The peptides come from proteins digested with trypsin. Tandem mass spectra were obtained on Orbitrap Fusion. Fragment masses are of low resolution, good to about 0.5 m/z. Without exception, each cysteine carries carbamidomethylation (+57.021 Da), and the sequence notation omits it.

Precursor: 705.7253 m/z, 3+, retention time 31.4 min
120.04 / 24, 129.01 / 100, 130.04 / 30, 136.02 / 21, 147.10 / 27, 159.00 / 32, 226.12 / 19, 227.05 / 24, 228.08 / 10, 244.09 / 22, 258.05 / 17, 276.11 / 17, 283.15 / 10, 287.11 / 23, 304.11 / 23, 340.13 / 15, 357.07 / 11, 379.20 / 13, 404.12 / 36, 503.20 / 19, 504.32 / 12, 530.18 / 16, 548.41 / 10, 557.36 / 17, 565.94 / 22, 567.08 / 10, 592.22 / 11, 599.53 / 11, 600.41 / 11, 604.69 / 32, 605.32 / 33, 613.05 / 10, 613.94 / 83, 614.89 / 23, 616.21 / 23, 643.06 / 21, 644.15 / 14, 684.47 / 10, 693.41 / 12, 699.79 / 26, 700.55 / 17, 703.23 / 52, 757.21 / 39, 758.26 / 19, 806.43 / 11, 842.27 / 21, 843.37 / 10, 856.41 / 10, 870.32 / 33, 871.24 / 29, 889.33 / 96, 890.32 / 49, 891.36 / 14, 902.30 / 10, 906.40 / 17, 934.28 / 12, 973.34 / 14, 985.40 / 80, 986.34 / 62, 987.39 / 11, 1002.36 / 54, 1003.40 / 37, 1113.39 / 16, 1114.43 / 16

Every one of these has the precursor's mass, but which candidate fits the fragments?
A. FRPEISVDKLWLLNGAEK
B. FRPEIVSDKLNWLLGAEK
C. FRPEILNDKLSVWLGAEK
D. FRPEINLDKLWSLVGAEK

Answer D: FRPEINLDKLWSLVGAEK. The b and y ion matches total 11 for A, 10 for B, 18 for C and 21 for D.

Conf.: high
Labelled peaks: 147.10 [y(1)]; 276.11 [y(2)]; 404.12 [y(4)]; 503.20 [y(5)]; 616.21 [y(6)]; 703.23 [y(7)]; 889.33 [y(8)]; 1002.36 [y(9)]; 565.94 [y(10)++]; 906.40 [y(16)++]; 304.11 [b(2)]; 530.18 [b(4)]; 757.21 [b(6)]; 379.20 [b(6)++]; 870.32 [b(7)]; 985.40 [b(8)]; 1113.39 [b(9)]; 557.36 [b(9)++]; 613.94 [b(10)++]; 856.41 [b(14)++]; 129.01 [y(1)-H2O]; 258.05 [y(2)-H2O]; 604.69 [y(16)+++ or b(10)-H2O++]; 699.79 [p-H2O+++]; 120.04 [imm(F)]; 159.00 [imm(W)]; 758.26 [b(6) isotope]; 890.32 [y(8) isotope]; 986.34 [b(8) isotope]; 1003.40 [y(9) isotope]